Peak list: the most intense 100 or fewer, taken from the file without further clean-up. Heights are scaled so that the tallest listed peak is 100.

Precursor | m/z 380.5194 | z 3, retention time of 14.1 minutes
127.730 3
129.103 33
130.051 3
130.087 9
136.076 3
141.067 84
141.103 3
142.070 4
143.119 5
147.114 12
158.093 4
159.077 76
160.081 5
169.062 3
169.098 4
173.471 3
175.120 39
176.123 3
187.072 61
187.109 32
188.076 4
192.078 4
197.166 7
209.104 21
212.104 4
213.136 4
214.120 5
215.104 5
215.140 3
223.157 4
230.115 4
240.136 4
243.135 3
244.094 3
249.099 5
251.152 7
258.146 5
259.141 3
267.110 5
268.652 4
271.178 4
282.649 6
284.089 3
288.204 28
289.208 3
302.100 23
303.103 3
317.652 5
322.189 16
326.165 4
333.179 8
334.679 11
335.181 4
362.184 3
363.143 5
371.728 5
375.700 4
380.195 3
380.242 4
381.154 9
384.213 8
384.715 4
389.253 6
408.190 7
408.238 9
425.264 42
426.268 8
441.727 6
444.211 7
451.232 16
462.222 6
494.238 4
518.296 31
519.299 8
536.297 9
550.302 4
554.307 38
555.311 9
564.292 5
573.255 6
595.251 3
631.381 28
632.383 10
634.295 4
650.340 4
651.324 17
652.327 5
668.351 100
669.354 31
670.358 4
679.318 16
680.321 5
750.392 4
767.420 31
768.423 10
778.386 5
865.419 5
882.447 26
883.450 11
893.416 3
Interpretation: ADADVNEHLR (99%)
Matched intensity: 64%
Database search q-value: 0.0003
Termini: one end was not made by the enzyme
What each peak is:
158.093	y1-NH3
159.077	a2
160.081	a2 M+1
169.062	b2-H2O
175.120	y1
176.123	y1 M+1
187.072	b2
187.109	int DV-CO
188.076	b2 M+1
213.136	y3++
214.120	int VN
215.104	int DV
223.157	int HL-CO
230.115	a3
244.094	int NE
249.099	int EH-H2O
251.152	int HL
267.110	int EH
268.652	y4-H2O++
271.178	y2-NH3
288.204	y2
289.208	y2 M+1
302.100	int DAD
303.103	int DAD M+1
326.165	y5-NH3++
334.679	y5++
335.181	y5++ M+1
362.184	int EHL-H2O
363.143	int NEH-H2O
375.700	y6-NH3++
380.195	int EHL
381.154	int NEH
384.213	y6++
384.715	y6++ M+1
408.238	y3-NH3
425.264	y3
426.268	y3 M+1
441.727	y7++
494.238	int NEHL
536.297	y4-H2O
554.307	y4
555.311	y4 M+1
650.340	y5-H2O
651.324	y5-NH3
652.327	y5-NH3 M+1
668.351	y5
669.354	y5 M+1
670.358	y5 M+2
750.392	y6-NH3
767.420	y6
768.423	y6 M+1
865.419	y7-NH3
882.447	y7
883.450	y7 M+1

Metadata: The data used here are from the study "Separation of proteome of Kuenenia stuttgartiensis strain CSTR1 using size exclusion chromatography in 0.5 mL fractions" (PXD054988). The specimen is from Candidatus Kuenenia stuttgartensis. Protease for the digest: trypsin. Fragmentation: HCD; instrument: Orbitrap Fusion.